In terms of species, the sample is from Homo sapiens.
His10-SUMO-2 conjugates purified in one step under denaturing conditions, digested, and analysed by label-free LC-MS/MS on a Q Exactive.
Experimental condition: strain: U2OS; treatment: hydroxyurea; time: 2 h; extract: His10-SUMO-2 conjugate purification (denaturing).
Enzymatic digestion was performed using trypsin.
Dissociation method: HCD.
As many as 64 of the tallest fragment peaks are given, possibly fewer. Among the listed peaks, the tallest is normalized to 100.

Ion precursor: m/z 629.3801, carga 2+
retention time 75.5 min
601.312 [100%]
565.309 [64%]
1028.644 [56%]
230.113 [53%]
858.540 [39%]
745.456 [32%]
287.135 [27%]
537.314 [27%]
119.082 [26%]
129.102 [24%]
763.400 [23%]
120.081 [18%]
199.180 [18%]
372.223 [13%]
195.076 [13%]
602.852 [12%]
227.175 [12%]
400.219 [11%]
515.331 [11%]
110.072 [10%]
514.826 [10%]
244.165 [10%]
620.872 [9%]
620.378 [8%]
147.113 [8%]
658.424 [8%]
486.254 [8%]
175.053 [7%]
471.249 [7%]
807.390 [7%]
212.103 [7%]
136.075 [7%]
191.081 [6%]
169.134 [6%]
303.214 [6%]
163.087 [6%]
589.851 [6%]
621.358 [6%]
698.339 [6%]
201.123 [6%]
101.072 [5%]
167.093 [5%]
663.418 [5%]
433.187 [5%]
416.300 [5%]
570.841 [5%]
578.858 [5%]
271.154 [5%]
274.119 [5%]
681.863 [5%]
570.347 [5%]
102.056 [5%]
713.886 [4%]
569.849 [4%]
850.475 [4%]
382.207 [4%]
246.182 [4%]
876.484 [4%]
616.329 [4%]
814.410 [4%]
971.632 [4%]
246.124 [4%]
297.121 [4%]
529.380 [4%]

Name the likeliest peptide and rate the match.
1) TQGLLSEILRK	very strong, 99%

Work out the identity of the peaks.
101.072: immonium Q
102.056: immonium E
129.102: y1-H2O
147.113: y1
212.103: b2-H2O
230.113: b2
287.135: b3
303.214: y2
372.223: a4
382.207: b4-H2O
400.219: b4
416.300: y3
514.826: y9 2+
515.331: y9 2+ iso1
529.380: y4
569.849: y10-H2O 2+
570.347: y10-NH3 2+
578.858: y10 2+
620.378: precursor-H2O 2+
620.872: precursor-NH3 2+
658.424: y5
745.456: y6
858.540: y7
971.632: y8
1028.644: y9

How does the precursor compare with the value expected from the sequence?
Calc. m/z 629.3799, error +0.3 ppm.

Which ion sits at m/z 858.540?
The signal at m/z 858.540 is annotated y7: the last 7 residues (LSEILRK), charge 1+.